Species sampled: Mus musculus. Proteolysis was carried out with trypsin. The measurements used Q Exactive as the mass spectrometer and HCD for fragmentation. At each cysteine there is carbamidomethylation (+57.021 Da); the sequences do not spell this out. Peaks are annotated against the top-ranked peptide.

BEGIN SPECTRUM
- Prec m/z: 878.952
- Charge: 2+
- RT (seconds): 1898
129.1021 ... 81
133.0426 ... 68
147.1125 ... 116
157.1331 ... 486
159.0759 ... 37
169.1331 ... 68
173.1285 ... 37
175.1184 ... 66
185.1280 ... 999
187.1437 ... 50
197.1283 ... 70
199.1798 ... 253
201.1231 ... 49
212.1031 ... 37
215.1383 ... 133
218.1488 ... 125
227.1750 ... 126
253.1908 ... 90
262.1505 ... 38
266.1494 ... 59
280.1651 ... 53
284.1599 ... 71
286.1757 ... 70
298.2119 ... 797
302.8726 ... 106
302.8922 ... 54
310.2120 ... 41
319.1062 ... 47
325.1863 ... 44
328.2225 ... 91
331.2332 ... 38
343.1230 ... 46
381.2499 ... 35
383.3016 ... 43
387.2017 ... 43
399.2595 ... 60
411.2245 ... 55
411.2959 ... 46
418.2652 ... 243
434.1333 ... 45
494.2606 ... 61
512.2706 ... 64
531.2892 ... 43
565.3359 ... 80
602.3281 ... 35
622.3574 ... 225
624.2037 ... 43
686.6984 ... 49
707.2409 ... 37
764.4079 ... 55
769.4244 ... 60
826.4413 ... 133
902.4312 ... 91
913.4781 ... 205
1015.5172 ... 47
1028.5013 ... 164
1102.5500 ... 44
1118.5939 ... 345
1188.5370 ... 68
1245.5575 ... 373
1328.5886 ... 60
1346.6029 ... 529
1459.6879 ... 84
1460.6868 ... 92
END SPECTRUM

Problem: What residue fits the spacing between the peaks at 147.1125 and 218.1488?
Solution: The separation is 71.0363, consistent with alanine (A) at residue mass 71.0371.

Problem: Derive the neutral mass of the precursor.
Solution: 1755.889 Da [(m/z − 1.00728) × 2].

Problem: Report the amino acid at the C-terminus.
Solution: Lysine, symbol K.

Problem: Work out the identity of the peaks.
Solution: {"y1-H2O": 129.1021, "immonium C(cam)": 133.0426, "y1": 147.1125, "a2": 157.1331, "int. TG": 159.0759, "b2": 185.1280, "int. IT-CO": 187.1437, "int. IT-H2O": 197.1283, "int. IL-CO": 199.1798, "y2-NH3": 201.1231, "int. IT": 215.1383, "y2": 218.1488, "int. IL": 227.1750, "b3": 298.2119, "int. LIT-H2O": 310.2120, "int. TGC": 319.1062, "int. LIT": 328.2225, "y3": 331.2332, "a4": 383.3016, "b4": 411.2959, "y4": 418.2652, "int. TGCD": 434.1333, "y5": 565.3359, "y6": 622.3574, "y7": 769.4244, "y8": 826.4413, "y9": 913.4781, "y10": 1028.5013, "y11": 1188.5370, "y12": 1245.5575, "y13-H2O": 1328.5886, "y13": 1346.6029, "y14": 1459.6879, "y14 M+1": 1460.6868}

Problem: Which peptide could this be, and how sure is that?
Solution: AILITGCDSGFGFSLAK (prob. 99%)

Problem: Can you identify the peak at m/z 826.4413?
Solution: m/z 826.4413 is assigned as y8, that is, the last 8 residues (GFGFSLAK), charge 1+.

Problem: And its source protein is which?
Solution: D-beta-hydroxybutyrate dehydrogenase, mitochondrial (Bdh1, Q80XN0), residues 57 to 73.

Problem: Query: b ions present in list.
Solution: b2, b3 and b4.